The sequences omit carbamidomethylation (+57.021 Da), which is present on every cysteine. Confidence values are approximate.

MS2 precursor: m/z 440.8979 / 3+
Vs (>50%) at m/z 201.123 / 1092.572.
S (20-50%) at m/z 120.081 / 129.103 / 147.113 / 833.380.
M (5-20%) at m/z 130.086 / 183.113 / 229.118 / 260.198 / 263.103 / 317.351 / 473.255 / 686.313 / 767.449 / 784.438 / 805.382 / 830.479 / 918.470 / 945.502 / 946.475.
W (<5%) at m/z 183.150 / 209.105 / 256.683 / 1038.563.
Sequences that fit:
- DLFDEVRGEIK | 99%
Mods: none; Theoretical neutral mass: 1319.6721 Da; Intensity explained: 74%; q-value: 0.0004; From protein: H/ACA ribonucleoprotein complex subunit 2-like protein (LOC113498906, A0A7E5W3Q7); Position in protein: 140-150; Protein's organism: Trichoplusia ni; Observed mass: 1319.672 Da
Marked peaks: 120.081 (imm. F) | 129.103 (y1-18) | 130.086 (y1-17) | 147.113 (y1) | 201.123 (a2) | 229.118 (b2) | 260.198 (y2) | 263.103 (FD internal) | 473.255 (y8^2) | 830.479 (y7) | 945.502 (y8) | 1092.572 (y9)

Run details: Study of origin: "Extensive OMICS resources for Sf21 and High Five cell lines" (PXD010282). Organisms in this study: Spodoptera frugiperda and Trichoplusia ni. Sample details: strain: High Five; material: cells; extract: tryptic peptides, high pH reversed-phase prefractionated; method: MaxQuant Andromeda peak list, HCD FTMS. Proteolysis: trypsin. Peaks come from MaxQuant's processed lists, in which most multiply charged fragments are given as 1+.